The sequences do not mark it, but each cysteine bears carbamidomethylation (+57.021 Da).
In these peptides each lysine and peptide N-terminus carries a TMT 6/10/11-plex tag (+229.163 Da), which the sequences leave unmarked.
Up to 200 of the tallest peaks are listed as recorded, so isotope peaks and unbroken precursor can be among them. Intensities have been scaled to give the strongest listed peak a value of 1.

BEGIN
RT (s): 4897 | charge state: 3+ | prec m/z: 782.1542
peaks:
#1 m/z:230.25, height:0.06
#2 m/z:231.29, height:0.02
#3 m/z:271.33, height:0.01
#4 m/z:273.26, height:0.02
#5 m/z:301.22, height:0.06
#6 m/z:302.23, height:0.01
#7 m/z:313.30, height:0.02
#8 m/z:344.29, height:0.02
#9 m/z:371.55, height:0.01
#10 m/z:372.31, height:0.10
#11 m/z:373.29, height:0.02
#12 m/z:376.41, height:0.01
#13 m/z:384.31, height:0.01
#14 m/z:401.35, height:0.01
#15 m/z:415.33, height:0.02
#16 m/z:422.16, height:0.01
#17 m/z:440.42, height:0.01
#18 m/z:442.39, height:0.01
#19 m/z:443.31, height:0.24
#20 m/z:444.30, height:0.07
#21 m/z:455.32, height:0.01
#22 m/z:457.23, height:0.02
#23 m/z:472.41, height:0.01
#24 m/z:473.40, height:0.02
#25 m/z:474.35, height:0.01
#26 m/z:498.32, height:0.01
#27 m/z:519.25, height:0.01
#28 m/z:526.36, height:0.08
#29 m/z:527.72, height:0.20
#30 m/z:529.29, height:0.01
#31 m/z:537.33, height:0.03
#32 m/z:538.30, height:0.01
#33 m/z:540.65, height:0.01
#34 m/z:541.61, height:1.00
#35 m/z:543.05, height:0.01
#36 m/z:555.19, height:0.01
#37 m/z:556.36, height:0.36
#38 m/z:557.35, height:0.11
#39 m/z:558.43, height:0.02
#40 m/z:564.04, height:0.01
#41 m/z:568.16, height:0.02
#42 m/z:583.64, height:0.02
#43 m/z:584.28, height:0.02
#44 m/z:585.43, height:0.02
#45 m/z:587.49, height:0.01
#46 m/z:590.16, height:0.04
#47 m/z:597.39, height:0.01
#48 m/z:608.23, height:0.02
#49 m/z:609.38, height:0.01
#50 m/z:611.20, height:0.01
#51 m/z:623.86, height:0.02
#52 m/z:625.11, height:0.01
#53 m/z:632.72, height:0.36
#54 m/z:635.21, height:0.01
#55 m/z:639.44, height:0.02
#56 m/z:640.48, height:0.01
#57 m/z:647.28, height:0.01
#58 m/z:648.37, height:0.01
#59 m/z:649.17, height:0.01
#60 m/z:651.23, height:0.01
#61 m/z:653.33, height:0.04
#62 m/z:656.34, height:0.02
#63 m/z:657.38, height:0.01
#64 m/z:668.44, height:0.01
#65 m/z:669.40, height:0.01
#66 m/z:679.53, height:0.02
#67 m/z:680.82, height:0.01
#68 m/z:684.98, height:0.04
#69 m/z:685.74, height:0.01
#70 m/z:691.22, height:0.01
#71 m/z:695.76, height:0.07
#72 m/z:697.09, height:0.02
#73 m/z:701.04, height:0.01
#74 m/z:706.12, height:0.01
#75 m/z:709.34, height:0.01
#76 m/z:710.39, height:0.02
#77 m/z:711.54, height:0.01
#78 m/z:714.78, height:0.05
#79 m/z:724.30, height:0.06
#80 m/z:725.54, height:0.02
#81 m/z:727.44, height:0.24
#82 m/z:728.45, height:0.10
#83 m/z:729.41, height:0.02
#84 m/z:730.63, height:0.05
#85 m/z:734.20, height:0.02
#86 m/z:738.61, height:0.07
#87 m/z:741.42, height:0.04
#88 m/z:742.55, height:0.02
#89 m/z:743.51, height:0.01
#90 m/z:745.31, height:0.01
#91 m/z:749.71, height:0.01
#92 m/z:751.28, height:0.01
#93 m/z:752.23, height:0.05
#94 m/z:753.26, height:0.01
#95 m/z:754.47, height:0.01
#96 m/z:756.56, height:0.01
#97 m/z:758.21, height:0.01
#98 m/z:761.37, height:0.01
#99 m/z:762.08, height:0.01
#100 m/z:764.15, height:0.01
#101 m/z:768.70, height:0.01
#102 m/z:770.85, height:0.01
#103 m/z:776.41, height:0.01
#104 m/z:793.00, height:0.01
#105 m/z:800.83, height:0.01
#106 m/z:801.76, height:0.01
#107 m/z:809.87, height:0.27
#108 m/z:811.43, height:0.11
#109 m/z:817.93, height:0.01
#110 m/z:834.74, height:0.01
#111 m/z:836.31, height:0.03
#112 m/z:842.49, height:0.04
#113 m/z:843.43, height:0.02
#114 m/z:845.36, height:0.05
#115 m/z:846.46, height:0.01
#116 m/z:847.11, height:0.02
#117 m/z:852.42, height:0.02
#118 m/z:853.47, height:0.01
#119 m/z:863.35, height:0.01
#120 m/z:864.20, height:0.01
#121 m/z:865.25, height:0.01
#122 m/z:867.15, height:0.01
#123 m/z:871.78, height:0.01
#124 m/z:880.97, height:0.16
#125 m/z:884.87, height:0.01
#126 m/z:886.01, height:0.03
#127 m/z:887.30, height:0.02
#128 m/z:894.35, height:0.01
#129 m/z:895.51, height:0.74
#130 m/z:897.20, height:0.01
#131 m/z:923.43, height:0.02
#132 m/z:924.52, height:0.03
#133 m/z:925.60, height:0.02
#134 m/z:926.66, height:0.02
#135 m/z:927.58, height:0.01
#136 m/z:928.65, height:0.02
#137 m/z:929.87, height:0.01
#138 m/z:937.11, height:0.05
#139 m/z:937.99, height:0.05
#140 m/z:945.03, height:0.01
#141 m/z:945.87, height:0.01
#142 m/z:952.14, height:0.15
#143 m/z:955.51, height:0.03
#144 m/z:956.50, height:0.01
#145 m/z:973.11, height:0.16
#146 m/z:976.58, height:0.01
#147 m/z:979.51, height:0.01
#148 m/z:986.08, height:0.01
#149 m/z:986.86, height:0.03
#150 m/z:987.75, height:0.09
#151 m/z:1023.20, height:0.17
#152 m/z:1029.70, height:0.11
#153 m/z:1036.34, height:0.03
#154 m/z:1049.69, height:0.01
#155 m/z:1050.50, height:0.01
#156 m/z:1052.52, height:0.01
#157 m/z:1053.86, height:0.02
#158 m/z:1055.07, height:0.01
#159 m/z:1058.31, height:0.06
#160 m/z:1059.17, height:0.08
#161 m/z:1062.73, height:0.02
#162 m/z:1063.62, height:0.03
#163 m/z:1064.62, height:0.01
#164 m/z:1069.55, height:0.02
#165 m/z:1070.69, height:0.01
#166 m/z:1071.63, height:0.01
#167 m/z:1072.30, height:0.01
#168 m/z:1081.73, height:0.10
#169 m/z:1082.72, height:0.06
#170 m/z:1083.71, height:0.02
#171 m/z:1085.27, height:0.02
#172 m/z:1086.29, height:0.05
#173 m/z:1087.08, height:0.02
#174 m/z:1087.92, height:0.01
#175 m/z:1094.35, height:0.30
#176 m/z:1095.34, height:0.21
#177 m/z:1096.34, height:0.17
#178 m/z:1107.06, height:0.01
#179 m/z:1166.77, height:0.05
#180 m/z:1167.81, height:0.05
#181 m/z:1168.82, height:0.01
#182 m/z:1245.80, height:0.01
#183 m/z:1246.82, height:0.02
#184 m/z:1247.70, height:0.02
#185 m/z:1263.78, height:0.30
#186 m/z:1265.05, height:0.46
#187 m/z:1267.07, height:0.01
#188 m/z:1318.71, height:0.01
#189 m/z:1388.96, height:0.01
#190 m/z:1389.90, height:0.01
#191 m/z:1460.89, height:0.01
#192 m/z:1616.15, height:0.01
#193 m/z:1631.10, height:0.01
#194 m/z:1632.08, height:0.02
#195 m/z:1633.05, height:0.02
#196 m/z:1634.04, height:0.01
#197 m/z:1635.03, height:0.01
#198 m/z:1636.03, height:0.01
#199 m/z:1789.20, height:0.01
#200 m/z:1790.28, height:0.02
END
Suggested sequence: AAALPAKPPNLDAALALLR
ID confidence: 99%
Mods: only the fixed ones
Elemental formula: C102[13C]8H188N26[15N]2O27
Calculated monoisotopic mass: 2343.4408 Da
Precursor mass error: -0.0 ppm
Intensity explained: 51%
Backbone bonds with an ion: 13 of 18
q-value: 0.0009
Precursor neutral mass: 2343.441 Da
Interpreted peaks: 727.44 [y7], 842.49 [y8 +D], 955.51 [y9 +L], 1166.77 [y11 +PN], 1263.78 [y12 +P], 632.72 [y12^2+], 811.43 [y13^2+ +K], 895.51 [y15^2+ +PA], 301.22 [b1 +A], 372.31 [b2 +A], 443.31 [b3 +A], 556.36 [b4 +L], 653.33 [b5 +P], 1081.73 [b7 +AK], 541.61 [b7^2+], 752.23 [b11^2+], 809.87 [b12^2+ +D], 880.97 [b14^2+ +AA], 937.11 [b15^2+ +L], 639.44 [y6-NH3], 526.36 [y10-H2O^2+], 886.01 [y15-H2O^2+], 273.26 [a1], 415.33 [a3], 373.29 [b2 isotope], 444.30 [b3 isotope], 557.35 [b4 isotope], 640.48 [y6-NH3 isotope], 728.45 [y7 isotope], 843.43 [y8 isotope], 956.50 [y9 isotope], 1082.72 [b7 isotope]

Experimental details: The analysed material came from Homo sapiens. Sample conditions: material: cells (streptavidin-enriched proximity-labeled proteins); genotype: doxycycline-inducible AT1R-APEX overexpression; extract: biotin-streptavidin enrichment; method: TMT multiplexed labeling, Orbitrap. Enzymatic digestion was performed using trypsin. The technique used to fragment the peptides was CID. The fragment scans are low resolution (about ±0.5 m/z).